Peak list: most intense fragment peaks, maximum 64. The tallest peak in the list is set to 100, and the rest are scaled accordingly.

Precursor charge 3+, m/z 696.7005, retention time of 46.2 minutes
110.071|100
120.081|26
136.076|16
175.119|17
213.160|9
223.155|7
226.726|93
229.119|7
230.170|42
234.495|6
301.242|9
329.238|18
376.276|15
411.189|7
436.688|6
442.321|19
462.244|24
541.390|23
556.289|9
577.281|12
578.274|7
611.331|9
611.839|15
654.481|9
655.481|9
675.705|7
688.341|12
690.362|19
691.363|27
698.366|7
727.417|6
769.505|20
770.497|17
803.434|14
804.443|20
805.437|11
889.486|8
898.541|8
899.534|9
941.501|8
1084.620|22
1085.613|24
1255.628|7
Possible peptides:
- [TMT6plex]-VLVLDEADHLLDM[Oxidation]GFR (confident, 99%)
Formula: C90[13C]4H151N22[15N]O28S
Precursor error: -6.1 ppm
Explained intensity: 58%
Bonds covered: 9 of 15
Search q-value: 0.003
Measured neutral mass: 2087.080 Da
Ions assigned:
immonium H: 110.07
intact tag: 230.17
immonium F: 120.08
y4-CH4SO: 462.24
b8 iso1: 1085.61
b3: 541.39
b8: 1084.62
b5: 769.51
b2: 442.32
y6-CH4SO: 690.36
b1: 329.24
y1: 175.12
b5 iso1: 770.50
y7-CH4SO: 803.43
y5-CH4SO: 577.28
b4: 654.48
a1: 301.24
b9^2+: 611.33
b6: 898.54
y5-CH4SO iso1: 578.27

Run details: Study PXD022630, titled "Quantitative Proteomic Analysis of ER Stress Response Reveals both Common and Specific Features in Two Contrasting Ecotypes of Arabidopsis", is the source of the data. The sample was obtained from Arabidopsis thaliana. Conditions of this sample: material: whole seedlings. For digestion, trypsin was used. Instrument: Q Exactive (fragmentation by HCD).